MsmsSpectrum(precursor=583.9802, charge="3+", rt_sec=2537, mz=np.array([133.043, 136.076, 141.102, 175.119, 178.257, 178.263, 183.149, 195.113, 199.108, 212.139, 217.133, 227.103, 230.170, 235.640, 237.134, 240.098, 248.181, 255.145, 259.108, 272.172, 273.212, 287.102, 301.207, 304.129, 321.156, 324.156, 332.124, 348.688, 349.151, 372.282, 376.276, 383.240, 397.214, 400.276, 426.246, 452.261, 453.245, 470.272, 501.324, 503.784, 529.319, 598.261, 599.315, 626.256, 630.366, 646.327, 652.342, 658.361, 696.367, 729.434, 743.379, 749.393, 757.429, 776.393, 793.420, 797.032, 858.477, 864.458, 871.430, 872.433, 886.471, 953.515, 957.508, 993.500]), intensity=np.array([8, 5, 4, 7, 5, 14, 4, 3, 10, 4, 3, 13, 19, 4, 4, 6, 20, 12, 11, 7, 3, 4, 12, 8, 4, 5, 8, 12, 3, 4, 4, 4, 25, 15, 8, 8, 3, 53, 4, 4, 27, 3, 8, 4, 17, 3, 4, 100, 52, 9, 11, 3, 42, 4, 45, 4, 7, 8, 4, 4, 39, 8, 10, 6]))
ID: (+229.16)-AVEEVEAPPEPTPR (99%)
Mods: a TMT 6/10/11-plex tag on the N-terminus
Calculated monoisotopic mass: 1748.9148 Da
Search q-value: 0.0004
Protein: Titin (Ttn, A0A9J7H2T6)
Protein's organism: Cricetulus griseus
Measured neutral mass: 1748.919 Da
Marked peaks:
175.119	y1
272.172	y2
470.272	y4
235.640	y4++
599.315	y5
696.367	y6
348.688	y6++
793.420	y7
397.214	y7++
864.458	y8
993.500	y9
301.207	b1
400.276	b2
529.319	b3
658.361	b4
757.429	b5
886.471	b6
957.508	b7
255.145	y2-NH3
452.261	y4-H2O
453.245	y4-NH3
776.393	y7-NH3
273.212	a1
372.282	a2
501.324	a3
630.366	a4
729.434	a5
858.477	a6
195.113	internal-PP
199.108	internal-PT
227.103	internal-PE
324.156	internal-PPE
230.170	whole tag

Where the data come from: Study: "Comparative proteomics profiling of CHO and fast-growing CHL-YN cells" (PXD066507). The material is from Cricetulus griseus. Experimental condition: tmt channels: CHO-K1-IgG cells, CHL-YN-IgG cells, lung tissue (triplicates); fraction: 23. For digestion, trypsin was used. For these measurements the instrument was Orbitrap Fusion Lumos and fragmentation was done by HCD.